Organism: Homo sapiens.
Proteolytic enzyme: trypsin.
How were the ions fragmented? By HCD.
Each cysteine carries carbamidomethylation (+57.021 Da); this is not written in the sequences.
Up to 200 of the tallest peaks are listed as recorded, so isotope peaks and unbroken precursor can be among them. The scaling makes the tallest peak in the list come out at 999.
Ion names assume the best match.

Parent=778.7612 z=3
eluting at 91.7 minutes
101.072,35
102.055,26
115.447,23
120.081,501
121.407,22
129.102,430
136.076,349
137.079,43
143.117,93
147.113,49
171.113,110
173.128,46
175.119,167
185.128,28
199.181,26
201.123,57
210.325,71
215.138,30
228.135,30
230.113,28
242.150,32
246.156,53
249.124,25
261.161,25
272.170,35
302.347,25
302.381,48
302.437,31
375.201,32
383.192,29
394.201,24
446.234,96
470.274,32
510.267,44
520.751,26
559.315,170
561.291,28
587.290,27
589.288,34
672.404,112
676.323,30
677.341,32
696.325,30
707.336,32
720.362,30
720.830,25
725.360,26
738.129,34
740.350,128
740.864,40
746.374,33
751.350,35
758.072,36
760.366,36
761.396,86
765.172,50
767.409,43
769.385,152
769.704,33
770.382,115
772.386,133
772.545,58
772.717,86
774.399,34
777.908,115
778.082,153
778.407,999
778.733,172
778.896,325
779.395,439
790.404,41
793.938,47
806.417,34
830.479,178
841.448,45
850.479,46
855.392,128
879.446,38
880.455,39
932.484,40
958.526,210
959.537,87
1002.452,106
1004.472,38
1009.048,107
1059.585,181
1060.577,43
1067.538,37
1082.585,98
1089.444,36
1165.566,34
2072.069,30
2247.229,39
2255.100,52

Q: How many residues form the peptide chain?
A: Residue count: 22.

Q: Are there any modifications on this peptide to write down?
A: No modification to report.

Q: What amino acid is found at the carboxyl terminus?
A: R, that is, arginine.

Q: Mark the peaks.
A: 101.072 immonium Q, 102.055 immonium E, 120.081 immonium F, 143.117 a2, 171.113 b2, 175.119 y1, 246.156 y2, 375.201 y3, 446.234 y4, 559.315 y5, 672.404 y6, 793.938 y15²⁺, 830.479 y8, 850.479 y16²⁺, 958.526 y9, 959.537 y9 M+1, 1009.048 y19²⁺, 1059.585 y10, 1082.585 y20²⁺, 2072.069 b20-NH3

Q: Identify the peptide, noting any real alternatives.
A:
#1 GIFTSEIGTKQITQSALLAEAR (very strong, 99%)

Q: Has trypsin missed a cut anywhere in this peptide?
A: Number missed: 1, directly after K10.

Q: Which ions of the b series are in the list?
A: b2.

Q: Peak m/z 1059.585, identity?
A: At m/z 1059.585: y10, corresponding to the last 10 residues (TQSALLAEAR), charge 1+.

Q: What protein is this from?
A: DNA-dependent protein kinase catalytic subunit (PRKDC, P78527), residues 2941 to 2962.